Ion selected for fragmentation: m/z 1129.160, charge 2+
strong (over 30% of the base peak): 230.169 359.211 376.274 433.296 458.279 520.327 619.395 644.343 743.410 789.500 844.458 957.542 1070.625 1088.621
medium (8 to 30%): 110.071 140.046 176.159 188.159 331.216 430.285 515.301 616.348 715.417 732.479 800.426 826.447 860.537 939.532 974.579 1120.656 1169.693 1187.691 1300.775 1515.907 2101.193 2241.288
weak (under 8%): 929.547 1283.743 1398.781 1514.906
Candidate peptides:
- [TMT6plex]-EVGEVTILVNNAGIVSGK[TMT6plex], very high, 99%
PTMs: a TMT 6/10/11-plex tag on the N-terminus and a TMT 6/10/11-plex tag on K18 | Formula: C94[13C]8H175N23[15N]2O31 | Calculated monoisotopic mass: 2256.3095 Da | Cleavages seen: 17 of 17 | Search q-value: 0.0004
Assigned peaks:
mz,ion
230.169,intact tag
331.216,a1
359.211,b1
376.274,y1
430.285,a2
433.296,y2
458.279,b2
515.301,b3
520.327,y3
616.348,a4
619.395,y4
644.343,b4
715.417,a5
732.479,y5
743.410,b5
789.500,y6
826.447,b6-18
844.458,b6
860.537,y7
929.547,a7
939.532,b7-18
957.542,b7
974.579,y8
1070.625,b8
1088.621,y9
1169.693,b9
1187.691,y10
1283.743,b10
1300.775,y11
1514.906,y13

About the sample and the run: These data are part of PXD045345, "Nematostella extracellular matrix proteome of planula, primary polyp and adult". Species: Nematostella vectensis. Sample conditions: material: decellularized mesoglea (extracellular matrix). Digestion enzyme: trypsin. Mass spectrometer used: Q Exactive.